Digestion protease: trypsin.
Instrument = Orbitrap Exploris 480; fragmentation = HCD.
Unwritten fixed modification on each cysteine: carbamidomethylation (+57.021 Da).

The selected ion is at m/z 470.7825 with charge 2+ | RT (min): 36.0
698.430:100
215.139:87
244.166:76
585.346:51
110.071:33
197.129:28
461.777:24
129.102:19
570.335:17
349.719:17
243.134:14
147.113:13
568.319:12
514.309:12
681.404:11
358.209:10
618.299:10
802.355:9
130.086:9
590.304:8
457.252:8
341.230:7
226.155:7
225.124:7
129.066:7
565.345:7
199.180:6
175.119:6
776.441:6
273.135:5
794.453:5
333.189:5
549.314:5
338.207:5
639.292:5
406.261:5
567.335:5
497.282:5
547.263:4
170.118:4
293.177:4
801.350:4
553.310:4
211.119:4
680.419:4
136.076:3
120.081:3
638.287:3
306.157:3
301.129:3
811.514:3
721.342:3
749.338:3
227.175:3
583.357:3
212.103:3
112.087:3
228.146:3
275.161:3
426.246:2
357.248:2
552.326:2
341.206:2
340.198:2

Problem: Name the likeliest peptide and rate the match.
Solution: EILARPNK
Posterior probability: 99%

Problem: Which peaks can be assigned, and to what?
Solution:
R-NH3 immonium: 112.087
y(1)-H2O+: 129.102
y(1)-NH3+: 130.086
y(1)+: 147.113
internal IL-CO: 199.180
internal PN: 212.103
a(2)+: 215.139
b(2)-H2O+: 225.124
internal IL: 227.175
internal AR: 228.146
b(2)+: 243.134
y(5)++: 293.177
b(3)-H2O+: 338.207
y(3)-H2O+: 340.198
y(6)-NH3++: 341.206
internal LAR: 341.230
y(6)++: 349.719
y(3)+: 358.209
y(7)++: 406.261
parent-H2O++: 461.777
y(4)-NH3+: 497.282
y(4)+: 514.309
b(5)-H2O+: 565.345
y(5)-NH3+: 568.319
b(5)+: 583.357
y(5)+: 585.346
y(6)-NH3+: 681.404
y(6)+: 698.430
b(7)-H2O+: 776.441
b(7)+: 794.453
y(7)+: 811.514

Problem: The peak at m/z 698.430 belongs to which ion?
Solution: m/z 698.430 is labelled y(6)+, which refers to the last 6 residues (LARPNK), charge 1+.